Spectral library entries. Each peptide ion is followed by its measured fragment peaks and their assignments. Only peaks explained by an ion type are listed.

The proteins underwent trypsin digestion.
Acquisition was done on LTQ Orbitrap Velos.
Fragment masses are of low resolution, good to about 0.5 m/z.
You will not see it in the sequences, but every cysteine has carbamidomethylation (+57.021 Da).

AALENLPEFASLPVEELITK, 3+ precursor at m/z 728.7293
	361.17  4 <y3>
	464.89  28 <y8 2+>
	474.30  3 <y4>
	528.97  10 <b10 2+>
	563.42  18 <b11-H2O 2+>
	595.33  7 <b6-NH3>
	600.43  4 <y11 2+>
	603.38  4 <y5>
	612.32  13 <b6>
	619.99  60 <b12-H2O 2+>
	709.50  6 <b7>
	714.40  5 <y6-H2O>
	787.10  15 <y14 2+>
	831.50  5 <y7>
	838.37  5 <b8>
	928.51  100 <y8>
	929.49  44 <y8 isotope>
	985.46  5 <b9>
	1125.44  22 <b11-H2O>
	1126.50  12 <b11-H2O isotope>
	1128.58  5 <y10>
	1143.41  8 <b11>
	1144.49  5 <b11 isotope>
	1256.49  6 <b12>
	1257.53  5 <b12 isotope>
Match probability: 99%